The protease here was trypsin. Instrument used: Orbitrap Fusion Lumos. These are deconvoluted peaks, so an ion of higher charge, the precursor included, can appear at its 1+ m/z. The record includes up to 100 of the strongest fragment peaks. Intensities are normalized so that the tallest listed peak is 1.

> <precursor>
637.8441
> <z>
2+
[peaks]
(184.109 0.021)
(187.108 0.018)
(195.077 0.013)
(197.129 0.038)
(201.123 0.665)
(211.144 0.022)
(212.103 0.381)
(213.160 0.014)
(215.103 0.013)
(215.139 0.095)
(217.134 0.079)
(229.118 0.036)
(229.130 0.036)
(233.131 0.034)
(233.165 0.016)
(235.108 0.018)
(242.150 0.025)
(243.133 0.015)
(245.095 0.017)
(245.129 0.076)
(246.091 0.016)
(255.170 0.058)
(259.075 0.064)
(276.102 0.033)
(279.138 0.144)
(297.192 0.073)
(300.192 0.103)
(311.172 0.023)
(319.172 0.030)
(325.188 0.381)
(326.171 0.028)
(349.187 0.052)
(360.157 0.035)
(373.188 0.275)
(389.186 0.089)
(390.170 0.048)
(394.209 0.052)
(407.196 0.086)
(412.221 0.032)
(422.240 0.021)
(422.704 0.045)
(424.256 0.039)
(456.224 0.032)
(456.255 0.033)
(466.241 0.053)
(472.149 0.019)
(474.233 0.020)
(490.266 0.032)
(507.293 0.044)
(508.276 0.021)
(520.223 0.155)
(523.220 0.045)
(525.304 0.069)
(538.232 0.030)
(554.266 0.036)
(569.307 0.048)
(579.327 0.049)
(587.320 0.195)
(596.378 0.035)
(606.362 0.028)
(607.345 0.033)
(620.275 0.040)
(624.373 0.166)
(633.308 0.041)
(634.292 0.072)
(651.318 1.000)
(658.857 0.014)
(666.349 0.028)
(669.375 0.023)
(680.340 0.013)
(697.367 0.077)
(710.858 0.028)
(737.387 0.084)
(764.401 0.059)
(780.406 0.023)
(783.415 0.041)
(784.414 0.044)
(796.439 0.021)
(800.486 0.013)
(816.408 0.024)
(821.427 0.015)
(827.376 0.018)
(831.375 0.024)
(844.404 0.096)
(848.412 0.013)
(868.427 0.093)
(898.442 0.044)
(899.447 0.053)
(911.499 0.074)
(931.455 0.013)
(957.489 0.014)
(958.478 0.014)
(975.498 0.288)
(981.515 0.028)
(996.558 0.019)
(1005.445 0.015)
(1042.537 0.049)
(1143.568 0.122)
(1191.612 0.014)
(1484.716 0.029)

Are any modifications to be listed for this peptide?
Yes, oxidation on M10.

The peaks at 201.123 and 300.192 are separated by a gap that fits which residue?
A difference of 99.069 is observed; it matches valine (V), residue mass 99.068.

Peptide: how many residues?
Number of residues: 11.

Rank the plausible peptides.
SLVPNIPFQM[Oxidation]L (prob. 99%)

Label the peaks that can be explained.
mz,ion
184.11,internal PN-CO
197.13,internal VP
201.12,b2
211.14,internal IP
212.10,internal PN
213.16,internal LV
215.14,y2-CH4SO
217.13,internal PF-CO
245.13,internal PF
276.10,internal QM[Oxidation]
279.14,y2
300.19,b3
311.17,internal VPN
325.19,internal PNI
373.19,internal PFQ
389.19,y3-H2O
390.17,y3-NH3
407.20,y3
422.24,internal PNIP
424.26,internal LVPN
490.27,y4-CH4SO
520.22,internal PFQM[Oxidation]
554.27,y4
569.31,internal PNIPF
587.32,y5-CH4SO
596.38,a6
606.36,b6-H2O
607.35,b6-NH3
624.37,b6
634.29,y5-NH3
651.32,y5
697.37,internal PNIPFQ
764.40,y6
911.50,y8-CH4SO
958.48,y8-NH3
975.50,y8
996.56,b9